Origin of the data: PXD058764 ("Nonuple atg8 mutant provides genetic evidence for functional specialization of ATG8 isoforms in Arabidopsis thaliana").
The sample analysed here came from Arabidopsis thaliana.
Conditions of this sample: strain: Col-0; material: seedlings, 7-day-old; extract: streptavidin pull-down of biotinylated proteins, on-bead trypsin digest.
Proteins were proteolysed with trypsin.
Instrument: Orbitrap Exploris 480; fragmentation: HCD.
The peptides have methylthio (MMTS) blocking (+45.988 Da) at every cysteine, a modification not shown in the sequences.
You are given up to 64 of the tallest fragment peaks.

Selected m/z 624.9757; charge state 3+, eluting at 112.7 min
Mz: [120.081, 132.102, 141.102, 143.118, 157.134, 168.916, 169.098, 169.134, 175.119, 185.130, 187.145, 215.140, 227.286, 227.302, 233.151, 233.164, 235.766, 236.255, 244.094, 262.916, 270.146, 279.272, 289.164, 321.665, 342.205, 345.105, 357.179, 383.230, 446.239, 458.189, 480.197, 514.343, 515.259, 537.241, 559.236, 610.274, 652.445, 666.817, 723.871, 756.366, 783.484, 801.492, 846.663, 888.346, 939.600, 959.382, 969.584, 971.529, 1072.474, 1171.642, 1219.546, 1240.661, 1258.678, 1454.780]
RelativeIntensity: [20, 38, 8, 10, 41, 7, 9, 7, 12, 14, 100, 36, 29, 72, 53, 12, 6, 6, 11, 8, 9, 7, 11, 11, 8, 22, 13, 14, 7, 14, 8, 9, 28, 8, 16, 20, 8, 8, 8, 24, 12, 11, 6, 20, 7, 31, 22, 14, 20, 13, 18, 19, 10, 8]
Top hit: ALQDLLFLACSHPENR, 95%
Molecular formula: C81H129N23O24S2 | Error: +1.6 ppm | Matched intensity: 28% | Backbone bonds with an ion: 9 of 15 | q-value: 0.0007 | Neutral mass: 1871.905 Da | Residues whose order the peaks leave open: A1-L2, Q3-L5, C10-H12, P13-E14
What each peak is: immonium F (120.081), a2+ (157.134), y1+ (175.119), b2+ (185.130), y2+ (289.164), DLL internal (342.205), LQD internal (357.179), y8++ (480.197), y4+ (515.259), y10++ (610.274), y11++ (666.817), y7+ (888.346), y8+ (959.382), y9+ (1072.474), y10+ (1219.546)